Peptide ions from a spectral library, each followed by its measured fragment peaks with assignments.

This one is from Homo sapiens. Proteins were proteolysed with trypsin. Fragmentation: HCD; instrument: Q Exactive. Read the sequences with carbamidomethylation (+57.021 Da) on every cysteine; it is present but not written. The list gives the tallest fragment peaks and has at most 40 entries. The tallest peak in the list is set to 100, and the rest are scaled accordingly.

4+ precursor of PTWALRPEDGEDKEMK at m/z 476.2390
132.083 22
136.078 23
147.115 42 y1
159.093 48 Imm-W
170.062 28
171.114 48 a2
175.121 17
185.166 43
187.145 34
197.131 14
199.110 25 b2
211.851 18
215.142 21
260.143 54
278.156 29 y2
287.182 13
288.139 20
288.207 20
487.261 16
535.300 12 y4
544.773 16
562.938 14
563.277 20
602.292 40 y15³⁺
608.345 29
620.801 17
682.356 14
692.349 21
723.853 19 y12²⁺
737.388 73
738.369 76
748.356 19 b13²⁺
750.370 15 y13-H2O²⁺
750.862 15 y13-NH3²⁺
759.382 100 y13²⁺
836.398 13 y7
838.442 79
852.415 13 y14²⁺
868.433 14
983.453 14
How sure: high, 99%

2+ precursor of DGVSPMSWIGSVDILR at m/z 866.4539
120.082 6
136.077 4
147.102 5
175.120 3 y1
201.113 2
229.109 2
242.152 3
244.131 2 a3
263.142 100
272.124 5 b3
316.135 4 int(SPM)
359.160 3 b4
362.211 2
401.295 3 y3
412.257 2
516.300 2
687.371 4 y12²⁺
702.394 2
724.330 3
759.444 18 y7
805.446 3
837.415 2
862.433 3
872.529 11 y8
925.469 3
943.495 4
961.496 4
984.495 3
1042.537 2
1058.610 7 y9
1129.638 4
1130.618 3
1145.645 11 y10
1146.627 6
1170.606 3
1188.625 6
1276.695 3 y11
1373.715 12
1460.763 3 y13
1461.737 3
How sure: high, 99%

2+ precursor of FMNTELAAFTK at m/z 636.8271
102.056 7 Imm-E
104.055 16 Imm-M
110.072 18
120.082 86 Imm-F
127.089 13
129.104 27 y1-H2O
130.088 7 y1-NH3
136.077 13
147.114 20 y1
175.121 13
183.152 7
203.120 96
204.126 10
212.107 11
216.101 11 int(NT)
231.112 6
246.094 6 int(MN)
248.163 22 y2
251.124 100 a2
279.119 23 b2
393.165 6 b3
395.234 17 y3
466.264 22 y4
488.767 7 y9-H2O²⁺
514.269 6
537.311 21 y5
545.310 7
582.296 7
650.395 20 y6
758.489 7
779.445 18 y7
880.495 25 y8
881.482 9
898.425 8
974.513 7
976.520 10 y9-H2O
977.508 17 y9-NH3
978.483 7
994.536 53 y9
1125.562 8 y10
How sure: high, 99%